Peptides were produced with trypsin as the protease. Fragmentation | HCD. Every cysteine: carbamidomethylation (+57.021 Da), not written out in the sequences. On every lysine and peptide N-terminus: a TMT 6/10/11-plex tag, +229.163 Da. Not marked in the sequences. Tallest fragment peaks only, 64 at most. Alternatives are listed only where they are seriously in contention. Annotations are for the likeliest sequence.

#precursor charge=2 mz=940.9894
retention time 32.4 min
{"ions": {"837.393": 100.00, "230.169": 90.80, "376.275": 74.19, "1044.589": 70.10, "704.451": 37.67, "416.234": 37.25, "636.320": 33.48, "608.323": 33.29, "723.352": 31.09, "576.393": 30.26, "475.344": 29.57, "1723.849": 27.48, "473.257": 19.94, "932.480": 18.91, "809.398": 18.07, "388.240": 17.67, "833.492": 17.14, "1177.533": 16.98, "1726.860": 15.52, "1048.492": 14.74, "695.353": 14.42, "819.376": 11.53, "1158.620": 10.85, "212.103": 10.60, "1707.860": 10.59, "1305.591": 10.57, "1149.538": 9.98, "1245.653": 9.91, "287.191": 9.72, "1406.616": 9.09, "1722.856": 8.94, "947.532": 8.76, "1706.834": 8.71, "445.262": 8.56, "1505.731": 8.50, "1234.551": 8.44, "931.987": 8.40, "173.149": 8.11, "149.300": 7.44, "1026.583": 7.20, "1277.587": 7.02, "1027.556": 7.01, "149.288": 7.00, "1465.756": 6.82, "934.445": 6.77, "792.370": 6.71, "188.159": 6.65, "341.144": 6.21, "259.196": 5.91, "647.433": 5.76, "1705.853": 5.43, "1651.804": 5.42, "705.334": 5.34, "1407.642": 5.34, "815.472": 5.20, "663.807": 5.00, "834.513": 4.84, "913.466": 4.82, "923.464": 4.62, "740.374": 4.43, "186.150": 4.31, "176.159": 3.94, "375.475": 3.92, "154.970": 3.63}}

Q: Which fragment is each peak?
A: 376.275: y1 +K, 475.344: y2 +V, 576.393: y3 +T, 647.433: y4 +A, 704.451: y5 +G, 833.492: y6 +E, 947.532: y7 +N, 1044.589: y8 +P, 1158.620: y9 +N, 1245.653: y10 +S, 1465.756: y12 +GY, 287.191: b1 +G, 416.234: b2 +E, 473.257: b3 +G, 636.320: b4 +Y, 723.352: b5 +S, 837.393: b6 +N, 934.445: b7 +P, 1048.492: b8 +N, 1177.533: b9 +E, 1234.551: b10 +G, 1305.591: b11 +A, 815.472: y6-H2O, 1026.583: y8-H2O, 1027.556: y8-NH3, 705.334: b5-H2O, 819.376: b6-H2O, 259.196: a1, 388.240: a2, 445.262: a3, 608.323: a4, 695.353: a5, 809.398: a6, 1149.538: a9, 1277.587: a11, 931.987: prec-H2O^2+, 932.480: prec-NH3^2+, 212.103: internal-NP, 341.144: internal-PNE, 230.169: whole tag

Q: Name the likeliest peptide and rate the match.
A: GEGYSNPNEGATVK
P(correct): 99%

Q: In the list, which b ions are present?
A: b1, b2, b3, b4, b5, b6, b7, b8, b9, b10 and b11.

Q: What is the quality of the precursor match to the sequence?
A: Referenced to the computed m/z of 940.9914, the error is -2.1 ppm.